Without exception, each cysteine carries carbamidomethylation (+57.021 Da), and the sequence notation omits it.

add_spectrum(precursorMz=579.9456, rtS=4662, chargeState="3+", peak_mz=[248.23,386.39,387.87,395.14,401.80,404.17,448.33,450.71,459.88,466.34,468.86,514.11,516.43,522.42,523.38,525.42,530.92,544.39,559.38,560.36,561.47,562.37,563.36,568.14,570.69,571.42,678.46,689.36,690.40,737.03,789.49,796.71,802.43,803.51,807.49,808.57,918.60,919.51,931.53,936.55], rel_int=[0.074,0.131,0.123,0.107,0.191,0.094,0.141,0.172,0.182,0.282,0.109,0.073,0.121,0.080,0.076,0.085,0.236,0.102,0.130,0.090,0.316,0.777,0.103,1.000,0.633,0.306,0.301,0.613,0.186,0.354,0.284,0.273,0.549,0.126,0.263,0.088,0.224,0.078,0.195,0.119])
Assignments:
248.23 y2 +TK
448.33 y4 +TV
678.46 y6 +TE
807.49 y7 +E
404.17 y7^2+
936.55 y8 +E
468.86 y8^2+
525.42 y9^2+ +I
689.36 b5
802.43 b6 +I
401.80 b6^2+
931.53 b7 +E
466.34 b7^2+
530.92 b8^2+ +E
796.71 b13^2+
559.38 y5-H2O
789.49 y7-H2O
459.88 y8-H2O^2+
516.43 y9-H2O^2+
737.03 b12-H2O^2+
690.40 b5 13C
803.51 b6 13C
808.57 y7 13C
Peptide call: [-17.0265]-QERYEIEETETVTK
Estimated probability: 0.99
Chemical formula: C74H116N18O30
Calculated monoisotopic mass: 1736.8105 Da
Cleavages seen: 7 of 13
Protein match: Caldesmon (CALD1, Q05682)
Order taken from the database: Q1-E5, T9-E10, T11-V12

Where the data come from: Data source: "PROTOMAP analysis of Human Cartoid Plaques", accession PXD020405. Organism of origin: Homo sapiens. Sample details: material: carotid atherosclerotic plaque tissue; clinical group: carotid atherosclerosis; method: SDS-PAGE in-gel tryptic digest, label-free LC-MS/MS; fraction: gel band 4. Digestion of the proteins employed trypsin. The method of fragmentation was CID. Fragment m/z values are accurate only to about 0.5.